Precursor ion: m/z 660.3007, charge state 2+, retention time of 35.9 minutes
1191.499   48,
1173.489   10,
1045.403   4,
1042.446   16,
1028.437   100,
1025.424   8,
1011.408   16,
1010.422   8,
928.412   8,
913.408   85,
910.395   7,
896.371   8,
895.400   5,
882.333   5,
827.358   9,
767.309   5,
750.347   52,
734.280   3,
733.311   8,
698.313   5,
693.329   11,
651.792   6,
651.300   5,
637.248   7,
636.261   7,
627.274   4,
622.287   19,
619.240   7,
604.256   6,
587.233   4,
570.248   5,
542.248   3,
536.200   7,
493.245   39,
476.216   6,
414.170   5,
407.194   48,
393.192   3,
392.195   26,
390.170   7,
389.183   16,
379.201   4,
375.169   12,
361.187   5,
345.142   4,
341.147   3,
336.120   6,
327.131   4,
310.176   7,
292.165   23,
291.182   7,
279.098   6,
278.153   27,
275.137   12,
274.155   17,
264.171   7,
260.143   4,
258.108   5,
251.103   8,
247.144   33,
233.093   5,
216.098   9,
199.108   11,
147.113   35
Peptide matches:
  KYN(deam)YGAETNMK: firm, 99%
Mods: deamidation on N3
Calculated monoisotopic mass: 1318.5864 Da
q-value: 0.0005
Protein: Egg-specific protein (693022, Q17219)
Precursor neutral mass: 1318.587 Da
Stretches of unproven order: none
Interpreted peaks:
y1	147.113
internal TN	216.098
internal YN(deam)-CO	251.103
internal GAE	258.108
y2-H2O	260.143
a2	264.171
b2-H2O	274.155
b2-NH3	275.137
y2	278.153
internal YN(deam)	279.098
b2	292.165
internal ETN-H2O	327.131
internal N(deam)YG	336.120
b6-NH3++	341.147
internal ETN	345.142
y3-NH3	375.169
a3	379.201
b3-H2O	389.183
b3-NH3	390.170
y3	392.195
b3	407.194
y4-NH3	476.216
y4	493.245
y5	622.287
b5	627.274
precursor-H2O++	651.300
precursor-NH3++	651.792
y6	693.329
b6	698.313
y7	750.347
b7	827.358
y8-H2O	895.400
b8-H2O	910.395
y8	913.408
b8	928.412
y9-H2O	1010.422
y9-NH3	1011.408
b9-NH3	1025.424
y9	1028.437
b9	1042.446
b10	1173.489
y10	1191.499

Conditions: Species: Bombyx mori. The sample: material: whole animal; time: egg, freshly laid (white); stage: egg. Proteolysis: trypsin. Note that the data were acquired on Orbitrap Exploris 480 with HCD fragmentation.